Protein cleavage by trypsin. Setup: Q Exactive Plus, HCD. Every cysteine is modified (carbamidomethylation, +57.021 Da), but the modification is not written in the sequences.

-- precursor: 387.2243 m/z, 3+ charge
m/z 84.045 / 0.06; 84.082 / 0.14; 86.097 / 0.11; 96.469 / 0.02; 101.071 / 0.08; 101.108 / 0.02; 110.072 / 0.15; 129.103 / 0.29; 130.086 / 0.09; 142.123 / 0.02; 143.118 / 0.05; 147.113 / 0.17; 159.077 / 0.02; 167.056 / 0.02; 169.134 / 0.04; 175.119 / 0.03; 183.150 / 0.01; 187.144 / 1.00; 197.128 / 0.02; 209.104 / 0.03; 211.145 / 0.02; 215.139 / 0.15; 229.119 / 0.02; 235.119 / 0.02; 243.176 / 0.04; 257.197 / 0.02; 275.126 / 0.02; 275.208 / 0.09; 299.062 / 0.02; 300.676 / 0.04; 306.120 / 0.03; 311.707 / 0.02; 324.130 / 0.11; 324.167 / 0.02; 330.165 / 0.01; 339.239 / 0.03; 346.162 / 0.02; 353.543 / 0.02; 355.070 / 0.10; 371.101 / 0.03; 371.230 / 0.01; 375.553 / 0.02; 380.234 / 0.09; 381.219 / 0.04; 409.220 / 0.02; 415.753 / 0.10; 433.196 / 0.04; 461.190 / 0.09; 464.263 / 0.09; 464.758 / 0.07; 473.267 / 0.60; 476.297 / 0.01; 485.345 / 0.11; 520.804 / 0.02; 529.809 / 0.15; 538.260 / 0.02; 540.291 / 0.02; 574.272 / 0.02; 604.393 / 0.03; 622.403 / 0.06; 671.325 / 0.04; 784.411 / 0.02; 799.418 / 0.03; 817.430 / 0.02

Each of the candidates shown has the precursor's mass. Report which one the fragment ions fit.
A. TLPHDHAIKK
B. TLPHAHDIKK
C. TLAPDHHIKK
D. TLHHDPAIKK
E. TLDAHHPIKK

The answer is TLDAHHPIKK, option E. Per candidate, the matched b and y ions number 5 for A, 5 for B, 5 for C, 5 for D and 13 for E.

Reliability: almost certain
Peak labels:
y1: 147.113
y2: 275.208
y4: 485.345
y4++: 243.176
y5: 622.403
y5++: 311.707
y6++: 380.234
y7++: 415.753
y8++: 473.267
y9++: 529.809
y9+++: 353.543
b2: 215.139
b3: 330.165
b5: 538.260
y1-H2O: 129.103
y1-NH3: 130.086
y2-H2O: 257.197
y8-H2O++: 464.263
y8-NH3++: 464.758
y9-H2O++: 520.804
b2-H2O: 197.128
a2: 187.144
precursor-H2O+++: 381.219
internal PI-CO: 183.150
internal AH: 209.104
internal PI: 211.145
internal LD: 229.119
internal HP: 235.119
internal HH: 275.126
internal DAH: 324.130
internal PIK: 339.239
internal AHH: 346.162
internal DAHH: 461.190
internal HPIK: 476.297
K-NH3 immonium: 84.082
L/I immonium: 86.097
K immonium: 101.108
H immonium: 110.072